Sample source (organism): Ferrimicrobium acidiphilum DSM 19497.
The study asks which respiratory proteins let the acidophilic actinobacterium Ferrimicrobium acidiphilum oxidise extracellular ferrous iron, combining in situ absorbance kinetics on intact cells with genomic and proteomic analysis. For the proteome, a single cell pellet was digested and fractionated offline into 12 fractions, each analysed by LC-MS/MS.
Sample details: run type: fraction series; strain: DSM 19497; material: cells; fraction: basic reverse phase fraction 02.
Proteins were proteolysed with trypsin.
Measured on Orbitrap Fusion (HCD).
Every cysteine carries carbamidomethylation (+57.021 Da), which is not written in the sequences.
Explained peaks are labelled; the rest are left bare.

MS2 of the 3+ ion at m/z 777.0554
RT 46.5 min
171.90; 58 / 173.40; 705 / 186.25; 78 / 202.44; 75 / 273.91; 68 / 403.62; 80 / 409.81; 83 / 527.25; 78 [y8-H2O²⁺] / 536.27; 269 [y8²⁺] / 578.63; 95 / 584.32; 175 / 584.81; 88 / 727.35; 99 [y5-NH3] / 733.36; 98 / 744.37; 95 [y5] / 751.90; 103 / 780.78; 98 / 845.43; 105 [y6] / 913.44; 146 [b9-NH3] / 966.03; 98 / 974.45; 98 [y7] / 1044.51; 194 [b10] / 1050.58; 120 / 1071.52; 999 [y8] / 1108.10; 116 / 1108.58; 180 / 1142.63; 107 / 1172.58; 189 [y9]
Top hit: GGVTQNPYLNLTPETWYFTK
Conf.: 0.90
Other possibilities: n/a
Modified residues: none; Theoretical neutral mass: 2328.1426 Da; Precursor mass error: +0.7 ppm; Matched intensity: 48%; Bond coverage: 6 of 19; Protein match: Periplasmic oligopeptide-binding protein (oppA, A0A0D8FXN5)